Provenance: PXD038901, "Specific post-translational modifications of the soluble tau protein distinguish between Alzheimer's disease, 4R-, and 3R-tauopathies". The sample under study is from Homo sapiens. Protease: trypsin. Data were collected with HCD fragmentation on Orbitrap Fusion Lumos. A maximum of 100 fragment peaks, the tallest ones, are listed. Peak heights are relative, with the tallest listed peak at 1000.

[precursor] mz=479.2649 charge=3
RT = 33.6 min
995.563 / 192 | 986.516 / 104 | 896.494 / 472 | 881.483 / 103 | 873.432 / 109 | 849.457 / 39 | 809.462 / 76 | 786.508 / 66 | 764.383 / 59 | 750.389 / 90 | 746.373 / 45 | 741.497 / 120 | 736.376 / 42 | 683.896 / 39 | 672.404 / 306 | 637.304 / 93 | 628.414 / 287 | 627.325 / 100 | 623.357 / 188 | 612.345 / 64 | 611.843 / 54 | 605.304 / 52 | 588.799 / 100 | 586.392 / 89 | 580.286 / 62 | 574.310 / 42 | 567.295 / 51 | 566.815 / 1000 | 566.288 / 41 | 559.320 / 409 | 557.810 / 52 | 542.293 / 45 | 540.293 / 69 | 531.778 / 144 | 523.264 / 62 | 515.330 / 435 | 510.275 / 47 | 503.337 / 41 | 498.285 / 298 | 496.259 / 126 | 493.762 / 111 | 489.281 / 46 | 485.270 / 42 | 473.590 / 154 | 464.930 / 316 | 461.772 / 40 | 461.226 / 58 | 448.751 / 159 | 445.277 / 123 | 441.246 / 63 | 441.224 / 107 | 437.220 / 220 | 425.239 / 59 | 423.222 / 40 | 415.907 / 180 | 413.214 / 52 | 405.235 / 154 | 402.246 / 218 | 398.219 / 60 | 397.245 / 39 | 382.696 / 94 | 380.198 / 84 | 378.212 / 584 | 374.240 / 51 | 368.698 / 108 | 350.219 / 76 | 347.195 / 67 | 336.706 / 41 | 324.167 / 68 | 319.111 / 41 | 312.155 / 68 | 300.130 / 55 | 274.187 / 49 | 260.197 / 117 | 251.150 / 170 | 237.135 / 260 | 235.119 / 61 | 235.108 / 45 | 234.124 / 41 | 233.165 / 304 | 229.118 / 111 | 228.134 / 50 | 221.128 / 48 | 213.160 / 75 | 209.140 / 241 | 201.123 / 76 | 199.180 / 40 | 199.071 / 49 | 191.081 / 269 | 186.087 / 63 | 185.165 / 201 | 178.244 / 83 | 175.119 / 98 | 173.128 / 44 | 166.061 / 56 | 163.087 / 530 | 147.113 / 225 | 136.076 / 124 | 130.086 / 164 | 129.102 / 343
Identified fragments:
y(1)-H2O	129.102
y(1)-NH3	130.086
y(1)	147.113
a(1)	163.087
int NA	186.087
b(1)	191.081
int HV-CO	209.140
int LN	228.134
int HV	237.135
int IH	251.150
y(2)	260.197
int NAN	300.130
int HVS	324.167
y(6)^2+	336.706
int IHV	350.219
y(3)	374.240
y(10)^3+	378.212
b(6)^2+	382.696
y(7)^2+	405.235
int LNAN	413.214
y(11)^3+	415.907
b(3)	441.224
y(4)	445.277
y(8)^2+	448.751
int HVSH	461.226
precursor-NH3^3+	473.590
y(9)-H2O^2+	489.281
b(8)^2+	496.259
y(9)^2+	498.285
b(9)-NH3^2+	523.264
b(9)^2+	531.778
b(4)	540.293
y(5)-NH3	542.293
y(10)-H2O^2+	557.810
y(5)	559.320
y(10)^2+	566.815
b(10)-NH3^2+	580.286
b(10)^2+	588.799
y(11)^2+	623.357
b(5)	627.325
y(6)	672.404
b(6)-H2O	746.373
b(6)	764.383
y(7)	809.462
y(8)	896.494
y(9)	995.563
Best hit: [Carbamyl]-FIHVSHLNANIK (confidence 85%); other (confidence 15%)
PTMs: carbamylation on the N-terminus; Precursor error: -0.2 ppm; Explained intensity: 62%; Bond coverage: 11 of 11; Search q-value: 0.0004; Protein: NADH dehydrogenase [ubiquinone] 1 alpha subcomplex subunit 9, mitochondrial (NDUFA9, Q16795); Residues the ladder does not order: none